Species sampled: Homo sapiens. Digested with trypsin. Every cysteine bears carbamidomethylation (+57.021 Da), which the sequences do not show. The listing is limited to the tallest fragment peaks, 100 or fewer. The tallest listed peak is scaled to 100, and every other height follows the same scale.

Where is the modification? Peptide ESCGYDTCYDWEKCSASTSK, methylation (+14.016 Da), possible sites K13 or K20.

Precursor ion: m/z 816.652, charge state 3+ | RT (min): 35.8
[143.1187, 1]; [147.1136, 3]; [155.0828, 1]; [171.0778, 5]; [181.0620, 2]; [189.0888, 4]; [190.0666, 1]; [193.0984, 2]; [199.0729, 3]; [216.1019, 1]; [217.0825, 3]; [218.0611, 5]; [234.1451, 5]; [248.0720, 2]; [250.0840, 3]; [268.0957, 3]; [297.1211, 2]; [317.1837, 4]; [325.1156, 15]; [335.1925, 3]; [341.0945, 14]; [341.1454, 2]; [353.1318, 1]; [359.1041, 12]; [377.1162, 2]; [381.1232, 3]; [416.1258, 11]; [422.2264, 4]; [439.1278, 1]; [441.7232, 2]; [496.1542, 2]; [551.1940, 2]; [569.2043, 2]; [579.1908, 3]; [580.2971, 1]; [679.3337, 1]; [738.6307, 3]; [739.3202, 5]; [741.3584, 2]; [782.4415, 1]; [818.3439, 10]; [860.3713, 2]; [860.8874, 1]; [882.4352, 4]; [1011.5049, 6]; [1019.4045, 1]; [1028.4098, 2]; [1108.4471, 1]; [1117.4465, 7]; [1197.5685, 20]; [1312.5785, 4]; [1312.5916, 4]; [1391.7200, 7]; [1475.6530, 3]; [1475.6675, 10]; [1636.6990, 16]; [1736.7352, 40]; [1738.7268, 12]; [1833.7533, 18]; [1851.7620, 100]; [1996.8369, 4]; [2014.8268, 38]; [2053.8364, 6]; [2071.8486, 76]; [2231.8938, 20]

Placement on K13 fits y(1)+ at 147.1136, y(2)+ at 234.1451 and y(4)+ at 422.2264; placement on K20 does not. K13 carries the modification: ESCGYDTCYDWEK[+14.0157]CSASTSK.

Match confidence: 90%
Ion assignments:
m/z 147.1136: y(1)+
m/z 234.1451: y(2)+
m/z 335.1925: y(3)+
m/z 422.2264: y(4)+
m/z 580.2971: y(6)+
m/z 882.4352: y(8)+
m/z 441.7232: y(8)++
m/z 1197.5685: y(10)+
m/z 1312.5785: y(11)+
m/z 1475.6530: y(12)+
m/z 818.3439: y(13)++
m/z 1736.7352: y(14)+
m/z 1851.7620: y(15)+
m/z 2014.8268: y(16)+
m/z 2071.8486: y(17)+
m/z 2231.8938: y(18)+
m/z 217.0825: b(2)+
m/z 377.1162: b(3)+
m/z 317.1837: y(3)-H2O+
m/z 1833.7533: y(15)-H2O+
m/z 2053.8364: y(17)-H2O+
m/z 199.0729: b(2)-H2O+
m/z 359.1041: b(3)-H2O+
m/z 416.1258: b(4)-H2O+
m/z 579.1908: b(5)-H2O+
m/z 189.0888: a(2)+
m/z 190.0666: internal CG-CO
m/z 218.0611: internal CG
m/z 248.0720: internal SC
m/z 381.1232: internal CGY
m/z 439.1278: internal CYD
m/z 496.1542: internal CGYD